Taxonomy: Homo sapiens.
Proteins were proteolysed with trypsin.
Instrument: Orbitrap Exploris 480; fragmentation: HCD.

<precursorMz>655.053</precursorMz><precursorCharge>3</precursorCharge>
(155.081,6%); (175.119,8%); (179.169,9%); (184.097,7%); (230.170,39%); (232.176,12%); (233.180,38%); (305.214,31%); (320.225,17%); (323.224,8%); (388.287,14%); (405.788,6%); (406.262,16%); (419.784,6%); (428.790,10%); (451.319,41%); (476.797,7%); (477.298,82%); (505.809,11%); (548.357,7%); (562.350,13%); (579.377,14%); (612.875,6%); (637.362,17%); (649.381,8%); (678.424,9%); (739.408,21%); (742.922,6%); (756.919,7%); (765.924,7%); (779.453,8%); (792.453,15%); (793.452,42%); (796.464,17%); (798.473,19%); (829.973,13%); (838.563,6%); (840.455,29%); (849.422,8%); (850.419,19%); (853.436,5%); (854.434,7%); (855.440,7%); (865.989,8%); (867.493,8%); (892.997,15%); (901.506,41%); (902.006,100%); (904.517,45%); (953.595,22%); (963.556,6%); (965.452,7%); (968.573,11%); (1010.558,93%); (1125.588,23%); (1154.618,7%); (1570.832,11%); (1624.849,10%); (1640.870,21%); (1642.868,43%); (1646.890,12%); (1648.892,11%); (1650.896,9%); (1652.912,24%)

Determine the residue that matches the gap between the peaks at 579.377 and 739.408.
The difference is 160.031, which corresponds to cysteine (C) with carbamidomethylation, residue mass 160.031.

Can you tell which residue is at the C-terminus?
Lysine, K.

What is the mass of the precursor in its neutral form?
(m/z − 1.00728) × 3 = 1962.137 Da.

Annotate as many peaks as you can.
| m/z | ion |
|---|---|
| 451.319 | y1 |
| 579.377 | y2 |
| 739.408 | y3 |
| 840.455 | y4 |
| 1010.558 | y6 |
| 1125.588 | y7 |
| 779.453 | y8^2+ |
| 406.262 | b1 |
| 838.563 | b2 |
| 419.784 | b2^2+ |
| 953.595 | b3 |
| 477.298 | b3^2+ |
| 505.809 | b4^2+ |
| 562.350 | b5^2+ |
| 612.875 | b6^2+ |
| 756.919 | b8^2+ |
| 649.381 | p-17^3+ |
| 305.214 | intact tag |

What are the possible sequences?
[+304.2071]-TK[+304.2071]N[+0.9840]GITC[+57.0215]QK[+304.2071] 0.99

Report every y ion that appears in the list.
y1, y2, y3, y4, y6, y7 and y8.

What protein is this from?
Plasminogen (PLG, P00747), residues 118 to 126.

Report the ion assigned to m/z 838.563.
m/z 838.563 is labelled b2, which refers to the first 2 residues (TK), charge 1+.

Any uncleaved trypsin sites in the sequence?
After K2; 1 in total.